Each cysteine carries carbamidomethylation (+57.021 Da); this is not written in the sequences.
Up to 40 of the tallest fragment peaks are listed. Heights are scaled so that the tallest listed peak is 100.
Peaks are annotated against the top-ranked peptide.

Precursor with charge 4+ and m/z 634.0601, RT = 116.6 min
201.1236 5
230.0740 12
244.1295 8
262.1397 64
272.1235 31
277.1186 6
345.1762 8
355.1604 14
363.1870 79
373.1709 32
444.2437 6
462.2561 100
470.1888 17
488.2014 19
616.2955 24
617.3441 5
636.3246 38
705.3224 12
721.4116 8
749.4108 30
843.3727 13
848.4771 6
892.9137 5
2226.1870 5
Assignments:
636.3246 → b5
705.3224 → y13^2
721.4116 → a6
749.4108 → b6
843.3727 → y15^2
848.4771 → b7
892.9137 → b15^2
Peptide: RNFAFIVFEEEESADKASSQTK (60%) or anything else (40%)
Neutral mass: 2532.211 Da

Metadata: Sample organism: Caenorhabditis elegans. Experimental condition: material: whole animals, neuronal proteins labelled by TurboID; genotype: pkc-1(nj3) loss of function; pan-neuronal TurboID; time: young adult; extract: streptavidin-enriched proteins, total peptides. Enzyme used for proteolysis: trypsin. The instrument in this experiment was Q Exactive HF; ions were fragmented by HCD.